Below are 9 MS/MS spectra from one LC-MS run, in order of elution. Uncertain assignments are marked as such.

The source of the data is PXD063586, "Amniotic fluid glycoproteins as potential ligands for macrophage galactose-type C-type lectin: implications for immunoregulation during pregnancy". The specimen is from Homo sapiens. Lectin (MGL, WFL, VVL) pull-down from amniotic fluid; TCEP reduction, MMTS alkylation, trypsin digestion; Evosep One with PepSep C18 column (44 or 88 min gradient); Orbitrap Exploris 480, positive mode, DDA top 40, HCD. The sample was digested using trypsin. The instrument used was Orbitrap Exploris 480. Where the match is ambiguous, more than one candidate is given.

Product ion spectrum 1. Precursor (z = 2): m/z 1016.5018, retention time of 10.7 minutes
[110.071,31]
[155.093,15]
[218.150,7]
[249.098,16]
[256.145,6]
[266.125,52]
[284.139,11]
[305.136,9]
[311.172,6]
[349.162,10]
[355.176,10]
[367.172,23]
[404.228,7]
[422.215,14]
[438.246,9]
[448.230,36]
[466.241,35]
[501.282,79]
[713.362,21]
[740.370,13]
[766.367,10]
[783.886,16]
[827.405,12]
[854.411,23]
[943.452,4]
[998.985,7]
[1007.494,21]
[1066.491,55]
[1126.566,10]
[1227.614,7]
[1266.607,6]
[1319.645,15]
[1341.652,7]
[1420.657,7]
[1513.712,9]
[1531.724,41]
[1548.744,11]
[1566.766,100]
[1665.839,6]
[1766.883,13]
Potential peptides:
1) HQTVPQNTGGK[Carbamidomethyl]NPDPWAK | more likely than not
Ions assigned:
ion	m/z
y2	218.15
y3	404.23
y4	501.28
y6	713.36
y7	827.41
y10	1126.57
y11	1227.61
y12	1341.65
y14	1566.77
y14²⁺	783.89
y15	1665.84
y16	1766.88
b2	266.13
b3	367.17
b4	466.24
b12	1319.65
b14	1531.72
b14²⁺	766.37
b17²⁺	943.45
y14-H2O	1548.74
b2-NH3	249.10
b3-H2O	349.16
b4-H2O	448.23
b14-H2O	1513.71
a4	438.25
parent-H2O²⁺	1007.49
int(PW-CO)	256.15
int(PW)	284.14
int(PWA)	355.18
immonium H	110.07

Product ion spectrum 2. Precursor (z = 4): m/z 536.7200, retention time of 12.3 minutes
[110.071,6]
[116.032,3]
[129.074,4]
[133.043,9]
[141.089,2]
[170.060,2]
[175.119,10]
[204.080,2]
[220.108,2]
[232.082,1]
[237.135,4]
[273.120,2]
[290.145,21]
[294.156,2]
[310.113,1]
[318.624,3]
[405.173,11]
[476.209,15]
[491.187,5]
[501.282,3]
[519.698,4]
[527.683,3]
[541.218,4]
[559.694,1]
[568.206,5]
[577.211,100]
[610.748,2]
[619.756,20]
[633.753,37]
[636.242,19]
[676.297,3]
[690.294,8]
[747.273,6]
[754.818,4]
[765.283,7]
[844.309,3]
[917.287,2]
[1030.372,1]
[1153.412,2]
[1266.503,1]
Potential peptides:
1) VHTE[Carbamidomethyl]C[Carbamidomethyl]C[Carbamidomethyl]HGDLLEC[Carbamidomethyl]ADDR | less likely
2) [Carbamidomethyl]-VHTEC[Carbamidomethyl]C[Carbamidomethyl]HGDLLEC[Carbamidomethyl]ADDR | less likely
3) VHTEC[Carbamidomethyl]C[Carbamidomethyl]H[Carbamidomethyl]GDLLEC[Carbamidomethyl]ADDR | less likely
4) VH[Carbamidomethyl]TEC[Carbamidomethyl]C[Carbamidomethyl]HGDLLEC[Carbamidomethyl]ADDR | less likely
Ions assigned (best match):
ion	m/z
y1	175.12
y2	290.15
y3	405.17
y4	476.21
y5	636.24
y5²⁺	318.62
y6	765.28
b2	237.14
b6	844.31
b7²⁺	491.19
b8²⁺	519.70
b9	1153.41
b9²⁺	577.21
b10	1266.50
b10²⁺	633.75
b11²⁺	690.29
b12²⁺	754.82
y2-NH3	273.12
y5-NH3²⁺	310.11
y6-H2O	747.27
b9-H2O²⁺	568.21
immonium H	110.07
immonium C(cam)	133.04

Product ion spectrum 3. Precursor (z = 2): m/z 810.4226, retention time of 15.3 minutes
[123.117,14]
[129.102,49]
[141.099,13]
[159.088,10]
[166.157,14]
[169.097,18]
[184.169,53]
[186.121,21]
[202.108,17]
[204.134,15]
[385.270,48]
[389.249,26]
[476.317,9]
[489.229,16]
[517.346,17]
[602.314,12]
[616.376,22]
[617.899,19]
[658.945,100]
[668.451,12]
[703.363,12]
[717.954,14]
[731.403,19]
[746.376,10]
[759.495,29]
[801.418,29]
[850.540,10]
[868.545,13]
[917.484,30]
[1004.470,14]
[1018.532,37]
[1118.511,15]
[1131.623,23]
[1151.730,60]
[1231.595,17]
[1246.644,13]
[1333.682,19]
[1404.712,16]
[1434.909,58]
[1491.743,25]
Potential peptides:
1) KSASDLTWDNLK[Carbamidomethyl]GK | more likely than not
Ions assigned:
ion	m/z
y2	204.13
y3	389.25
y5	616.38
y6	731.40
y7	917.48
y8	1018.53
y9	1131.62
y10	1246.64
y11	1333.68
y12	1404.71
y13	1491.74
y13²⁺	746.38
b5	489.23
b6	602.31
b7	703.36
b9	1004.47
b10	1118.51
b11	1231.60
y1-H2O	129.10
parent-H2O²⁺	801.42

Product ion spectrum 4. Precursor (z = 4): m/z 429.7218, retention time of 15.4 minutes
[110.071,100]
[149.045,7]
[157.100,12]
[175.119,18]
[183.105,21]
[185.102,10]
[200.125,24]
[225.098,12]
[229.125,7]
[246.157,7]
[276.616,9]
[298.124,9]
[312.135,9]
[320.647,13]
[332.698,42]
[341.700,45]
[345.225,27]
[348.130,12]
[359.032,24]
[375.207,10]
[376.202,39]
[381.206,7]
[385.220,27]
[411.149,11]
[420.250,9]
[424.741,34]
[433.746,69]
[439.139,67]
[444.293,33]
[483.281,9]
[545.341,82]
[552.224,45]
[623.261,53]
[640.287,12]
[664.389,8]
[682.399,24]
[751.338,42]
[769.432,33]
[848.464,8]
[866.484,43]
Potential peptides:
1) [Delta:H(2)C(2)]-DC[Carbamidomethyl]HLAQVPSHTVVAR | highly likely
Ions assigned:
ion	m/z
y1	175.12
y2	246.16
y3	345.23
y4	444.29
y5	545.34
y6	682.40
y6²⁺	341.70
y7	769.43
y7²⁺	385.22
y8	866.48
y8²⁺	433.75
y9²⁺	483.28
b3	439.14
b4	552.22
b4²⁺	276.62
b5	623.26
b5²⁺	312.14
y6-H2O	664.39
y6-H2O²⁺	332.70
y8-H2O²⁺	424.74
a3	411.15
int(SH)	225.10
immonium H	110.07

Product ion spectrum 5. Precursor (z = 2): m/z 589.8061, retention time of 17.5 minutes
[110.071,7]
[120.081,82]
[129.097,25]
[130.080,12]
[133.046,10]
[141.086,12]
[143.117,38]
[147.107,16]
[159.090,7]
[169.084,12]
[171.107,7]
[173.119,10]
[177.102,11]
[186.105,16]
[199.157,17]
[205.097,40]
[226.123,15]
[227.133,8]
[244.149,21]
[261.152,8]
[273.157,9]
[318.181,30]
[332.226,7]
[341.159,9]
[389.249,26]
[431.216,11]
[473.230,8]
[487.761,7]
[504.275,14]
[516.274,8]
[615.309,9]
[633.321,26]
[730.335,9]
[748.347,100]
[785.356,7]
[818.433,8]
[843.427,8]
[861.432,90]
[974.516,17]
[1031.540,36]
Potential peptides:
1) FGLLDEDGK[Carbamidomethyl]K | more likely than not
2) FGLLDEDGKK[Carbamidomethyl] | less likely
Ions assigned (best match):
ion	m/z
y2	332.23
y3	389.25
y4	504.28
y5	633.32
y6	748.35
y7	861.43
y7²⁺	431.22
y8	974.52
y8²⁺	487.76
y9	1031.54
y9²⁺	516.27
b2	205.10
b3	318.18
y5-H2O	615.31
y6-H2O	730.34
y7-H2O	843.43
a2	177.10
immonium F	120.08

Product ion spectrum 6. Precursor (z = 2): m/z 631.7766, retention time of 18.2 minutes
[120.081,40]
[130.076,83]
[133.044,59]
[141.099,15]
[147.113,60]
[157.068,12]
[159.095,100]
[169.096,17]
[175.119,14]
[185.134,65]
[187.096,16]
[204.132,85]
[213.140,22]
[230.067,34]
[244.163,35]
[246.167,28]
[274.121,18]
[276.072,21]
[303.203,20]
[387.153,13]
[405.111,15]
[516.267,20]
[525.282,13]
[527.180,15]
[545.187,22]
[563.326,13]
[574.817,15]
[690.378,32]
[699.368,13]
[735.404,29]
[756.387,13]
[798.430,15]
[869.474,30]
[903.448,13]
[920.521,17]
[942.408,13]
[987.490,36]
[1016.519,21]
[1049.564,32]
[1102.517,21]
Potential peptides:
1) C[Carbamidomethyl]DE[Dehydrated]WSVNSVGK | less likely
2) C[Carbamidomethyl]DEWSVNS[Dehydrated]VGK | less likely
3) C[Carbamidomethyl]DEWS[Dehydrated]VNSVGK | less likely
4) C[Carbamidomethyl]D[Dehydrated]EWSVNSVGK | less likely
Ions assigned (best match):
ion	m/z
y1	147.11
y2	204.13
y3	303.20
y7	690.38
y9	987.49
y10	1102.52
a1	133.04

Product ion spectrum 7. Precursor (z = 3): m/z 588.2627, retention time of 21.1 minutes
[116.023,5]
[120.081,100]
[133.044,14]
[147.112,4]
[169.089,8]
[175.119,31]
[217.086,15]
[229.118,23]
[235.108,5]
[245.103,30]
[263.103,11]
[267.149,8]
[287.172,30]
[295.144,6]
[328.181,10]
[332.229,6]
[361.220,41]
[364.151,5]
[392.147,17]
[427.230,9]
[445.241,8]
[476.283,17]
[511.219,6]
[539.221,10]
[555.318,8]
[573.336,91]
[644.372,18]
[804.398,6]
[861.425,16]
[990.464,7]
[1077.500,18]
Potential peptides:
1) FDEFFSEGC[Carbamidomethyl]APGSK[Carbamidomethyl]K | highly likely
Ions assigned:
ion	m/z
y1	147.11
y2	332.23
y4	476.28
y5	573.34
y5²⁺	287.17
y6	644.37
y7	804.40
y8	861.43
y9	990.46
y10	1077.50
b2	263.10
b3	392.15
a2	235.11
a3	364.15
int(FF-CO)	267.15
int(FF)	295.14
int(PGSK[Carbamidomethyl])	427.23
int(EFFS)	511.22
immonium F	120.08
immonium C(cam)	133.04

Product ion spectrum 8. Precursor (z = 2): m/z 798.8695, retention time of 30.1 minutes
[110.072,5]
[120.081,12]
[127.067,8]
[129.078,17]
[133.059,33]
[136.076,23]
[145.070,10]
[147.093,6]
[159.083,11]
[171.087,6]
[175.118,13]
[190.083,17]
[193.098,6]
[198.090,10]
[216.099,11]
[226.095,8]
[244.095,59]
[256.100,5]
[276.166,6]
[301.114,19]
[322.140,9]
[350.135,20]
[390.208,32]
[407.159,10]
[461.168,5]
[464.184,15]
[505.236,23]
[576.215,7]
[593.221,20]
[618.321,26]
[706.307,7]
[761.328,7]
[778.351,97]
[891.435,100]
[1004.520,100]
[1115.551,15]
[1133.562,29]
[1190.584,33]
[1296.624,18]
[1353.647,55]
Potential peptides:
1) [Carbamidomethyl]-DQYELLC[Carbamidomethyl]LDNTR | more likely than not
2) D[Carbamidomethyl]QYELLC[Carbamidomethyl]LDNTR | less likely
Ions assigned (best match):
ion	m/z
y1	175.12
y2	276.17
y3	390.21
y4	505.24
y5	618.32
y6	778.35
y7	891.44
y8	1004.52
y9	1133.56
y10	1296.62
b2	301.11
b4	593.22
b5	706.31
y6-NH3	761.33
y9-H2O	1115.55
int(NT)	216.10
immonium Y	136.08

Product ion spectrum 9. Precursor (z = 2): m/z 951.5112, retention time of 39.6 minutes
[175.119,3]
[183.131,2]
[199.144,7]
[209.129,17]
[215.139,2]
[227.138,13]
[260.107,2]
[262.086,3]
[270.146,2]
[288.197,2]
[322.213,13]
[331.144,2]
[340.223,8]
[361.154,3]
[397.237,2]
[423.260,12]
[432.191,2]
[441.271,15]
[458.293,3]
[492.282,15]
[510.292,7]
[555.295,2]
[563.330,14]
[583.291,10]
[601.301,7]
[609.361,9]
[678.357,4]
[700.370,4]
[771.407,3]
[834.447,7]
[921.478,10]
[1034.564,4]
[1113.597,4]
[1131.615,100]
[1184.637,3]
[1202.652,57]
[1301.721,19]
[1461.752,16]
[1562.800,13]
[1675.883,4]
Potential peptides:
1) [Delta:H(2)C(2)]-VTLTC[Carbamidomethyl]VAPLSGVDFQLR | highly likely
Ions assigned:
ion	m/z
y1	175.12
y4	563.33
y5	678.36
y7	834.45
y8	921.48
y9	1034.56
y10	1131.62
y11	1202.65
y12	1301.72
y13	1461.75
y14	1562.80
y15	1675.88
b2	227.14
b3	340.22
b4	441.27
b5	601.30
b6	700.37
b7	771.41
y10-H2O	1113.60
y11-H2O	1184.64
b2-H2O	209.13
b3-H2O	322.21
b4-H2O	423.26
b5-H2O	583.29
a2	199.14
int(TL)	215.14
int(C[Carbamidomethyl]V)	260.11
int(TC[Carbamidomethyl])	262.09
int(C[Carbamidomethyl]VA)	331.14
int(TC[Carbamidomethyl]V)	361.15
int(TC[Carbamidomethyl]VA)	432.19